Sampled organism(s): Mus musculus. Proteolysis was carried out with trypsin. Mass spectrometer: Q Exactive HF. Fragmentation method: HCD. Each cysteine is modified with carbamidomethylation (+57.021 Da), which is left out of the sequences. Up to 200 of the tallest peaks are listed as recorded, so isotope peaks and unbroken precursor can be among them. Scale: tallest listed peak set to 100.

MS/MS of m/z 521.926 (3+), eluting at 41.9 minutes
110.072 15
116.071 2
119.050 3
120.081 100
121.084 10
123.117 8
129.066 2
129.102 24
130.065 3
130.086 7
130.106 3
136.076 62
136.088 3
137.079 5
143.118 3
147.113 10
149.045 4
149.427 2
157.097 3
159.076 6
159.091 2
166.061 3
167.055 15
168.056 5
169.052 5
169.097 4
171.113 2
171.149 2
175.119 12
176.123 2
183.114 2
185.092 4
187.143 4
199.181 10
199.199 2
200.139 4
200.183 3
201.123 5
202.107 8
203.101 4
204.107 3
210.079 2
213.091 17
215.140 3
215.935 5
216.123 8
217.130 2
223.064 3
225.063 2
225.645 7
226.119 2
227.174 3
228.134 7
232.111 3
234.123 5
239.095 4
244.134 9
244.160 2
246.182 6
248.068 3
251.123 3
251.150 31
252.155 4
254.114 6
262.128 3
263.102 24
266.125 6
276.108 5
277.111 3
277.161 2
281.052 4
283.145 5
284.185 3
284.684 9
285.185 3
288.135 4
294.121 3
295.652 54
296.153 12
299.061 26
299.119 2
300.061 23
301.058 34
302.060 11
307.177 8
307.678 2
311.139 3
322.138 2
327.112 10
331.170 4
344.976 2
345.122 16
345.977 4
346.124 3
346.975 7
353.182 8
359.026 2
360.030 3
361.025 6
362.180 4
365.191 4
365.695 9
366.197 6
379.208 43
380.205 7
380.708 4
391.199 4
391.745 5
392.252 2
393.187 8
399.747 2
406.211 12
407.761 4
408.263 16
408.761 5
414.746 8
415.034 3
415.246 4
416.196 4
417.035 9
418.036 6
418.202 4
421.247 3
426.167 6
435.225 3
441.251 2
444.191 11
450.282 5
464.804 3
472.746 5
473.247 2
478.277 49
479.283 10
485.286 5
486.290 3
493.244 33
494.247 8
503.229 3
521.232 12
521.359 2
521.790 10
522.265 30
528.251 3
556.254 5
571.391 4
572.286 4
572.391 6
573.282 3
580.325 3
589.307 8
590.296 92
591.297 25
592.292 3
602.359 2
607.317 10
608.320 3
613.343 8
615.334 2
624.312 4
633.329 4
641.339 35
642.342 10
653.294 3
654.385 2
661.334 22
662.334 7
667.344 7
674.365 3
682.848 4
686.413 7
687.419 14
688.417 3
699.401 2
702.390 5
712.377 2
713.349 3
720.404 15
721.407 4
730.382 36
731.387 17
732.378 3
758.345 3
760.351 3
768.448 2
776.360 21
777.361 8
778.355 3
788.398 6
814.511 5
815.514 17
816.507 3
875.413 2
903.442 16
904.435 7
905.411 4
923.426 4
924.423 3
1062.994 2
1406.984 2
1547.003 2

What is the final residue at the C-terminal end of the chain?
Lysine, written K.

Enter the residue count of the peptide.
Number of residues: 13.

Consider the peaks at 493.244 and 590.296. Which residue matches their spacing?
gap=97.052; residue=proline (P); residue mass=97.053

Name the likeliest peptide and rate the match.
#1 LHQVYFDAPSCVK 99%

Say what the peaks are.
110.072 (imm. H) | 120.081 (imm. F) | 121.084 (imm. F M+1) | 129.102 (y(1)-H2O) | 130.086 (y(1)-NH3) | 130.106 (y(1)-H2O M+1) | 136.076 (imm. Y) | 137.079 (imm. Y M+1) | 147.113 (y(1)) | 157.097 (internal PS-CO) | 169.097 (internal AP) | 185.092 (internal PS) | 200.139 (internal QV-CO) | 228.134 (internal QV) | 246.182 (y(2)) | 248.068 (internal SC) | 251.150 (b(2)) | 252.155 (b(2) M+1) | 263.102 (internal FD) | 266.125 (internal HQ) | 283.145 (internal YF-CO) | 295.652 (y(5)++) | 296.153 (y(5)++ M+1) | 311.139 (internal YF) | 327.112 (internal PSC-H2O) | 331.170 (y(6)++) | 345.122 (internal PSC) | 346.124 (internal PSC M+1) | 362.180 (b(3)-NH3) | 365.191 (internal HQV) | 379.208 (b(3)) | 391.199 (internal QVY) | 406.211 (y(3)) | 426.167 (internal YFD) | 444.191 (internal PSCV) | 450.282 (a(4)) | 478.277 (b(4)) | 479.283 (b(4) M+1) | 493.244 (y(4)) | 494.247 (y(4) M+1) | 572.286 (y(5)-H2O) | 590.296 (y(5)) | 591.297 (y(5) M+1) | 613.343 (a(5)) | 624.312 (b(5)-NH3) | 641.339 (b(5)) | 642.342 (b(5) M+1) | 661.334 (y(6)) | 662.334 (y(6) M+1) | 758.345 (y(7)-H2O) | 776.360 (y(7)) | 777.361 (y(7) M+1) | 903.442 (b(7)) | 905.411 (y(8)-H2O) | 923.426 (y(8)) | 924.423 (y(8) M+1)

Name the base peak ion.
At m/z 120.081 the ion is imm. F, which denotes the immonium ion of phenylalanine.

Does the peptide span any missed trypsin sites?
The peptide contains none.

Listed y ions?
y1, y2, y3, y4, y5, y6, y7 and y8.

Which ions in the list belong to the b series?
b2, b3, b4, b5 and b7.